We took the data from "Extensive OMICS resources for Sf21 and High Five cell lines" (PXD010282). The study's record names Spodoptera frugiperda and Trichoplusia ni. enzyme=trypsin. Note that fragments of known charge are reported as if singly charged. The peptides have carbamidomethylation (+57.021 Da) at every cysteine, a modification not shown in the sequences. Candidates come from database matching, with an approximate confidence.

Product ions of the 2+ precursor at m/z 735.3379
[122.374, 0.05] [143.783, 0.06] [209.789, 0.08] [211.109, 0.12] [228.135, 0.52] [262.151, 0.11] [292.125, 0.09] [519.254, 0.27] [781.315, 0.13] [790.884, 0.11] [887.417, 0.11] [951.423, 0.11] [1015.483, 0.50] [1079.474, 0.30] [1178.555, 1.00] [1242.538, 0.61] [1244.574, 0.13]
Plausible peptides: {"VQYGAGIM(ox)DQESR": "99%"}
Mods: oxidation on M8 | Calculated mass: 1468.6616 Da | Precursor error: -0.3 ppm | Explained intensity: 65% | Bond coverage: 6 of 12 | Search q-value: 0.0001 | Protein: Purple acid phosphatase (LOC113495569, A0A7E5VP75) | Taxon: Trichoplusia ni | Observed mass: 1468.661 Da | Order not shown by the fragments: V1-Q2, Y3-A5, G6-I7, M8-D9, S12-R13
Peak assignments: {"211.109": "b2-NH3+", "228.135": "b2+", "262.151": "y2+", "519.254": "b5+", "781.315": "y6+", "887.417": "y8-CH4SO+", "951.423": "b9+", "1015.483": "y10-CH4SO+", "1079.474": "b10+", "1242.538": "y11+"}